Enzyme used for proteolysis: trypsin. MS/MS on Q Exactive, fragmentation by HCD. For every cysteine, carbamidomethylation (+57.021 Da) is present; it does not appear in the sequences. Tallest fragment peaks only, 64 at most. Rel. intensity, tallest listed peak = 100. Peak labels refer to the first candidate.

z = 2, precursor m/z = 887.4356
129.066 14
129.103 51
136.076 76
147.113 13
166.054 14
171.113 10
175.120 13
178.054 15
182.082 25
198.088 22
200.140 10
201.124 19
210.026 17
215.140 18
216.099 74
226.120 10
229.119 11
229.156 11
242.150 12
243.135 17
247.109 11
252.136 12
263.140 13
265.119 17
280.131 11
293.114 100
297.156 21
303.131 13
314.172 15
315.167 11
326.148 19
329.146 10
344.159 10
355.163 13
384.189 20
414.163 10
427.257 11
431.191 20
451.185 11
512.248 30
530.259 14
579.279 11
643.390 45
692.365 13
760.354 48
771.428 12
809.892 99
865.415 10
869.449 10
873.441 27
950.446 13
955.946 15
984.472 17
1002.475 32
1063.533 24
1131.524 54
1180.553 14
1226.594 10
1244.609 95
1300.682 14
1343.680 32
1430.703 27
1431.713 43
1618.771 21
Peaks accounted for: 182.082 is y1 +Y; 760.354 is y6; 873.441 is y7 +L; 1002.475 is y8 +E; 1131.524 is y9 +E; 1244.609 is y10 +L; 1343.680 is y11 +V; 1430.703 is y12 +S; 129.066 is b2 +GA; 216.099 is b3 +S; 344.159 is b4 +Q; 431.191 is b5 +S; 530.259 is b6 +V; 1300.682 is b13; 293.114 is y2-H2O; 984.472 is y8-H2O; 1226.594 is y10-H2O; 198.088 is b3-H2O; 326.148 is b4-H2O; 414.163 is b5-NH3; 512.248 is b6-H2O; 215.140 is internal LE-CO; 243.135 is internal LE; 247.109 is internal TY-H2O; 265.119 is internal TY; 297.156 is internal QSV-H2O; 303.131 is internal SQS; 315.167 is internal QSV; 451.185 is internal GTYE; 136.076 is Imm-Y; 1431.713 is y12 isotope
Best match: GASQSVLEELKGTYEY
Probability correct: 99%
Modified residues: none | Elemental formula: C78H120N18O29 | Monoisotopic mass: 1772.8469 Da | Intensity explained: 61% | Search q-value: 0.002 | Observed mass: 1772.857 Da | Cleavage: one end was not made by the enzyme | Order not fixed by the main ion series: G1-A2, K11-T13, Y14-E15